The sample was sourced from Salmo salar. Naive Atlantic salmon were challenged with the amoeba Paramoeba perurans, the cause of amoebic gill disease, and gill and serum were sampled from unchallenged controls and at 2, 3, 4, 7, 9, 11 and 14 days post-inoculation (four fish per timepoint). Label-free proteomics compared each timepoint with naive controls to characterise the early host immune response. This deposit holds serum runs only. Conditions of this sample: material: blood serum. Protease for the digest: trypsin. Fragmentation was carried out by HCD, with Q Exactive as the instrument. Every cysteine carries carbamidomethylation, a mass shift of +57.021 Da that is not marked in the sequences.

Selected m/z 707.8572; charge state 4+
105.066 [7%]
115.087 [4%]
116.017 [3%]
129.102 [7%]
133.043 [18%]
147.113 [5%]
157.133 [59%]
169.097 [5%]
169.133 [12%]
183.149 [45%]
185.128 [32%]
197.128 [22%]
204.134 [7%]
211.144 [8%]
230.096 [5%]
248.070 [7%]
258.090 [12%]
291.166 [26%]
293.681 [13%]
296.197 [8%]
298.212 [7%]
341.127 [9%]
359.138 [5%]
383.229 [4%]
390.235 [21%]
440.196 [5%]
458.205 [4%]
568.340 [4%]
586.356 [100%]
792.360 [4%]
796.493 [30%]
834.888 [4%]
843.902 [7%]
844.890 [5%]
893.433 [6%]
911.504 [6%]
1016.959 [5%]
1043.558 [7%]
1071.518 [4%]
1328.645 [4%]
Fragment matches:
* 147.113 = y1 +K
* 204.134 = y2 +G
* 291.166 = y3 +S
* 390.235 = y4 +V
* 586.356 = y6 +PV
* 293.681 = y6^2
* 796.493 = y8 +PI
* 1043.558 = y10 +SC
* 185.128 = b2 +AI
* 298.212 = b3 +L
* 1071.518 = b9
* 843.902 = b14^2
* 893.433 = b15^2 +V
* 1016.959 = b17^2 +SC
* 129.102 = y1-H2O
* 568.340 = y6-H2O
* 834.888 = b14-H2O^2
* 157.133 = a2
* 169.133 = int PV-CO
* 183.149 = int PI-CO
* 197.128 = int PV
* 211.144 = int PI
* 230.096 = int PC-CO
* 248.070 = int SC
* 258.090 = int PC
* 296.197 = int PVV
* 341.127 = int PCT-H2O
* 359.138 = int PCT
* 383.229 = int PVVS
* 458.205 = int PCTV
* 133.043 = Imm-C(cam)
Potential peptides:
  AILAQREECKEPCTVSCPIPVVSGK [99%]
Modified residues: only the fixed ones; Molecular formula: C119H202N34O39S3; Theoretical neutral mass: 2827.4031 Da; Protein's organism: Salmo salar; Neutral mass: 2827.400 Da; Order taken from the database: A1-I2, A4-C9, K10-T14, S16-C17, P18-I19, P20-V21